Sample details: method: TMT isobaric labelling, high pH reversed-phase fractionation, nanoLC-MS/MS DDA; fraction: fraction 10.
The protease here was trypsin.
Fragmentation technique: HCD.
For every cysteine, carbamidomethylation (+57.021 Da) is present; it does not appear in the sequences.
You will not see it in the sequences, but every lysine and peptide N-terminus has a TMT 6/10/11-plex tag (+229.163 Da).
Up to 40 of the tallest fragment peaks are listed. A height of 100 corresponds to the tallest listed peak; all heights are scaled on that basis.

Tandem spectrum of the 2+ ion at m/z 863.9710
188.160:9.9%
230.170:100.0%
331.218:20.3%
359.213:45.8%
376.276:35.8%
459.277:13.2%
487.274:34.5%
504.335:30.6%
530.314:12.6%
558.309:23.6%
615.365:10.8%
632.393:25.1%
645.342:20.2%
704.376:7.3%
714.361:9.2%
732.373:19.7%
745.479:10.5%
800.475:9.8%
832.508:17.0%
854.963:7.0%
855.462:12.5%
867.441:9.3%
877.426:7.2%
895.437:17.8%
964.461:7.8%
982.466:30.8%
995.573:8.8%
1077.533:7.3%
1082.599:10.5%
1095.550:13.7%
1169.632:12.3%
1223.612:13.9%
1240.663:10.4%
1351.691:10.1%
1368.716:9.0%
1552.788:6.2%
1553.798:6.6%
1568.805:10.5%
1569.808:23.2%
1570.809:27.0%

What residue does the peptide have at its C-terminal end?
Lysine [K].

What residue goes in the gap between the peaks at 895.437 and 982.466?
Subtraction gives 87.029, which matches the residue mass of serine (S) (87.032).

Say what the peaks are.
230.170 = cleaved tag; 331.218 = a1; 359.213 = b1; 376.276 = y1; 459.277 = a2; 487.274 = b2; 504.335 = y2; 530.314 = a3; 558.309 = b3; 615.365 = y3-NH3; 632.393 = y3; 645.342 = b4; 704.376 = a5; 714.361 = b5-H2O; 732.373 = b5; 745.479 = y4; 832.508 = y5; 854.963 = precursor-H2O^2; 855.462 = precursor-NH3^2; 867.441 = a6; 877.426 = b6-H2O; 895.437 = b6; 964.461 = b7-H2O; 982.466 = b7; 995.573 = y6; 1077.533 = b8-H2O; 1082.599 = y7; 1095.550 = b8; 1169.632 = y8; 1223.612 = b9

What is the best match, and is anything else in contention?
#1 EQASSYSLQQK - almost certain, 99%

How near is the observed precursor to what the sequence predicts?
From the calculated m/z, 863.9724, an error of -1.7 ppm follows.

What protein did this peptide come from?
Mitochondrial potassium channel (Ccdc51, Q3URS9, Mus musculus), residues 247 to 257.

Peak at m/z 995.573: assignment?
That peak, m/z 995.573, is y6: the last 6 residues (YSLQQK), charge 1+.

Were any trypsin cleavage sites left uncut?
No missed sites.